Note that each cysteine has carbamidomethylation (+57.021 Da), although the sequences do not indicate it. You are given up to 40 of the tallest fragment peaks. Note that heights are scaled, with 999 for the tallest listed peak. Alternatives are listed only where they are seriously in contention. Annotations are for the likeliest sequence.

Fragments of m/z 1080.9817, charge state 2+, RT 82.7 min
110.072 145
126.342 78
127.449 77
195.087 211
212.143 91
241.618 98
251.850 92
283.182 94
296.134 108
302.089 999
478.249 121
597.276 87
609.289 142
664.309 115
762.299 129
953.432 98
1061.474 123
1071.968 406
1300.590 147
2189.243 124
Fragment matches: 1071.968 parent-H2O 2+, 195.087 b2, 1300.590 y11, 110.072 Imm-H, 609.289 y5, 762.299 b7, 478.249 y4, 296.134 b3, 953.432 y8
Proposed peptide: HGTYTSDVAEFNMVMETTK [90%]
Modifications: none
Molecular formula: C92H141N23O33S2
Calculated monoisotopic mass: 2159.9504 Da
Mass error: -0.7 ppm
Explained intensity: 43%
Stretches of unproven order: H1-G2, Y4-D7, A9-F11, N12-V14, E16-K19

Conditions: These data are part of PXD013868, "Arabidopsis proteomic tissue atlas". The sample material stems from Arabidopsis thaliana. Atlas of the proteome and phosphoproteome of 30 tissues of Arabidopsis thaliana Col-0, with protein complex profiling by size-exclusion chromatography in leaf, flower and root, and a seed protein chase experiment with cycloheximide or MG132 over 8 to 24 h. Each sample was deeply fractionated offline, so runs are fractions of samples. Sample details: strain: Columbia-0; genotype: wild type. Proteins were proteolysed with trypsin. The mass spectrometer used was Q Exactive HF, with HCD as the fragmentation method.